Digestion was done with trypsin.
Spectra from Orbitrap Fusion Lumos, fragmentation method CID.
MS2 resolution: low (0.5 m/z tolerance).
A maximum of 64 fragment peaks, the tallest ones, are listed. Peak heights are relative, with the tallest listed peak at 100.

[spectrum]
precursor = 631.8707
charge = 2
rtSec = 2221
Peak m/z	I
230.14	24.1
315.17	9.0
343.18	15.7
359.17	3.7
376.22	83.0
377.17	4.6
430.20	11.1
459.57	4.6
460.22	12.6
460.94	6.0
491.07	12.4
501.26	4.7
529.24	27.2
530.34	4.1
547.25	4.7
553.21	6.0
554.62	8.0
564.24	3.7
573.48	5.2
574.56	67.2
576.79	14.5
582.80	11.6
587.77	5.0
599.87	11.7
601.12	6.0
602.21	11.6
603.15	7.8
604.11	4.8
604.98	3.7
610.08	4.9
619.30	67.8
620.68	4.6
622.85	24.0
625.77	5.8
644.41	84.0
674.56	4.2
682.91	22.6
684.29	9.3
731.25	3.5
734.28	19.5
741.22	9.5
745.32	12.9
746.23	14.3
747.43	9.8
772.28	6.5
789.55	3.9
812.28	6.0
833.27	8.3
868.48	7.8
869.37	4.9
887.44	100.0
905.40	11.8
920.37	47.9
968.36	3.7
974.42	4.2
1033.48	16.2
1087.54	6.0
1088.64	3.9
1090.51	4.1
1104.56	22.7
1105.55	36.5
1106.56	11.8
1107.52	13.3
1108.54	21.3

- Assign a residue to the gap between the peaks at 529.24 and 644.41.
  A difference of 115.17 is observed; it matches aspartate (D), residue mass 115.03.

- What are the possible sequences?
  (tmt)-LSVDQDK(tmt)
Probability: 99%

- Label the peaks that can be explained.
  y1 +K(tmt) 376.22
y3 +QD 619.30
y4 +D 734.28
y5 +V 833.27
y6 +S 920.37
b1 +(tmt)-L 343.18
b2 +S 430.20
b3 +V 529.24
b4 +D 644.41
b5 +Q 772.28
b6 +D 887.44
y1-NH3 359.17
y3-NH3 602.21
a1 315.17
a3 501.26
precursor-H2O++ 622.85
y1 iso1 377.17
b3 iso1 530.34

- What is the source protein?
  Complement component 4 binding protein alpha (C4BPA, A0A8D2BMT2), residues 512 to 518 (not unique: other genes encoding it, 34).

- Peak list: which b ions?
  b1, b2, b3, b4, b5 and b6.

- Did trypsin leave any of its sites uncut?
  Missed sites: 0.

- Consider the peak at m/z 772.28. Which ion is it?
  The signal at m/z 772.28 is annotated b5: the first 5 residues (LSVDQ), charge 1+.